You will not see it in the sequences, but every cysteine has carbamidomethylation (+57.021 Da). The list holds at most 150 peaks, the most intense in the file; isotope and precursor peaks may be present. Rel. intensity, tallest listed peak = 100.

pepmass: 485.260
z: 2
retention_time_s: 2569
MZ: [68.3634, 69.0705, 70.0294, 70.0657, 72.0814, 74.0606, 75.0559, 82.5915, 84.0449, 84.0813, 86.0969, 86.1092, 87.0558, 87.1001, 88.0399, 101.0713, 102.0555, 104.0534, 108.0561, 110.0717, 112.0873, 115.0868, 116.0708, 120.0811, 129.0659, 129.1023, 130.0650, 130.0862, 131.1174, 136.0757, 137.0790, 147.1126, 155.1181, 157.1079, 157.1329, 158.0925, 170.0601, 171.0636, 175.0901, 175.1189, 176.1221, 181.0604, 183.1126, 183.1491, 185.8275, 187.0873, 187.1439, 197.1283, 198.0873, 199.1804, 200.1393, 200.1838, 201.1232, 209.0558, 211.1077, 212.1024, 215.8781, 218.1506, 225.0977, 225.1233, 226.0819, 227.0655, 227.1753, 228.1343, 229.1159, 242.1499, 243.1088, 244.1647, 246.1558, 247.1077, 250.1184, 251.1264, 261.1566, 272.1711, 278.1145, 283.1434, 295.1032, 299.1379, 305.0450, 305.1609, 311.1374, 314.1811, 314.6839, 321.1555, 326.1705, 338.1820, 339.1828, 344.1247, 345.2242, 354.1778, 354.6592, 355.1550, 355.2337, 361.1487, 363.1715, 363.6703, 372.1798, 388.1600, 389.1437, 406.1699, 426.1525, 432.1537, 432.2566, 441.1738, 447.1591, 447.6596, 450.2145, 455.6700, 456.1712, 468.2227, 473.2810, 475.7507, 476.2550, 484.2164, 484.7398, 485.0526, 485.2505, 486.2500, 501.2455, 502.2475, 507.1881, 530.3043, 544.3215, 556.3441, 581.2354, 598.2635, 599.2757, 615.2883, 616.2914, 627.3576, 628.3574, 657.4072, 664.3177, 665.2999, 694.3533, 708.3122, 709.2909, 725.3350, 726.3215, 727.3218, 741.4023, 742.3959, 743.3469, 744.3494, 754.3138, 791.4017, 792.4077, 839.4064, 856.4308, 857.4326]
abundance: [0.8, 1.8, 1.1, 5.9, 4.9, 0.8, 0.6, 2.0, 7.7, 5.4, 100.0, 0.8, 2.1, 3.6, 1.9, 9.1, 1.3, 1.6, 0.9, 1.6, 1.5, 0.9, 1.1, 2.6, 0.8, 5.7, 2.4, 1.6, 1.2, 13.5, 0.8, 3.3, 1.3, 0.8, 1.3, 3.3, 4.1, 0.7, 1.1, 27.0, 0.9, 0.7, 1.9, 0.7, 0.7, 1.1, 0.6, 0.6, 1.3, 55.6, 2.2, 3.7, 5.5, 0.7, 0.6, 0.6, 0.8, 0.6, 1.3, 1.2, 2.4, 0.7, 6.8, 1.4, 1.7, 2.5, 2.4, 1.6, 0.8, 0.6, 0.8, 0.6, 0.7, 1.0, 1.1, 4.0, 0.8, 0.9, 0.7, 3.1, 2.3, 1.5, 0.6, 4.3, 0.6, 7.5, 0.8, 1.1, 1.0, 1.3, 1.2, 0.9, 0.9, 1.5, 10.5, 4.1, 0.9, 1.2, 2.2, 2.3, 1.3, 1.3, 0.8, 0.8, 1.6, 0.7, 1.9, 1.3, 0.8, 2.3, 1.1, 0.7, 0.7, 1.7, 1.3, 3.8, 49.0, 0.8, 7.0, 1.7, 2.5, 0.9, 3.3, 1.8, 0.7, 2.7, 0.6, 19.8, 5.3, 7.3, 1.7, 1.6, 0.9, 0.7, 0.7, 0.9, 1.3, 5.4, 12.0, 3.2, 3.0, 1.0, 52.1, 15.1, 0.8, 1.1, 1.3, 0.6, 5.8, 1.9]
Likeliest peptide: LIQNYYR (confidence 0.99)
Molecular formula: C45H68N12O12 | Theoretical neutral mass: 968.5080 Da | Matched intensity: 62% | Bonds covered: 6 of 6 | Source protein: NADH dehydrogenase I, d subunit (nuoCD, D8DWN9) | Location: 308-314 | Organism: Segatella baroniae | Neutral mass: 968.505 Da | Residues the ladder does not order: none
Fragment assignments: 84.0449 is Imm-Q-NH3 | 86.0969 is Imm-L/I | 87.0558 is Imm-N | 87.1001 is Imm-L/I iso1 | 101.0713 is Imm-Q | 112.0873 is Imm-R-NH3 | 136.0757 is Imm-Y | 137.0790 is Imm-Y iso1 | 157.1079 is y1-H2O | 158.0925 is y1-NH3 | 175.1189 is y1 | 176.1221 is y1 iso1 | 199.1804 is a2 | 200.1838 is a2 iso1 | 227.1753 is b2 | 242.1499 is internal IQ | 243.1088 is internal QN | 250.1184 is internal NY-CO | 278.1145 is internal NY | 321.1555 is y2-NH3 | 338.1820 is y2 | 339.1828 is y2 iso1 | 355.2337 is b3 | 372.1798 is y5 2+ | 406.1699 is internal QNY | 441.1738 is internal NYY | 501.2455 is y3 | 502.2475 is y3 iso1 | 598.2635 is y4-NH3 | 615.2883 is y4 | 616.2914 is y4 iso1 | 726.3215 is y5-NH3 | 727.3218 is y5-NH3 iso1 | 743.3469 is y5 | 744.3494 is y5 iso1 | 839.4064 is y6-NH3 | 856.4308 is y6 | 857.4326 is y6 iso1

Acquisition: The sample comes from Segatella baroniae B14. Experimental condition: strain: B14; material: cells; medium: M2-B. Peptides were generated by digestion with trypsin. Fragmentation: HCD; instrument: Q Exactive HF.